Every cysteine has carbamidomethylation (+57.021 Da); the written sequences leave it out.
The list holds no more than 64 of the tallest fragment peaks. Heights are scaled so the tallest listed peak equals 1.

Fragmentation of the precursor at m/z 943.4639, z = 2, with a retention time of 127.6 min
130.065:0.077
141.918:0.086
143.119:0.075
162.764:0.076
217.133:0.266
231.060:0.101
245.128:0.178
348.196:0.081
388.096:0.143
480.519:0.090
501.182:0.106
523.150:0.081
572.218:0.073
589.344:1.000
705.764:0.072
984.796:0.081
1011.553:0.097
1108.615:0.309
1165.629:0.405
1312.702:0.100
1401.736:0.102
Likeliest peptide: DDVPFFGPPLPDPAVFR
Certainty: 0.90
Modified residues: none
Formula: C91H128N20O24
Calculated mass: 1884.9410 Da
Precursor error: -14.7 ppm
Cleavages seen: 6 of 16
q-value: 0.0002
Organism: Felis catus
Observed mass: 1884.913 Da
Order taken from the database: V3-F5, P9-D12, P13-R17
Fragment assignments: 217.133 -> int(PF-CO), 231.060 -> b2, 245.128 -> int(PF), 589.344 -> y5, 1011.553 -> y9, 1108.615 -> y10, 1165.629 -> y11, 1312.702 -> y12

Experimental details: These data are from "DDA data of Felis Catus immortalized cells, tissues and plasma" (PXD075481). The sample material stems from Felis catus. Sample details: material: brain tissue; health: healthy. Proteins were digested with trypsin. MS/MS on Q Exactive HF, fragmentation by HCD.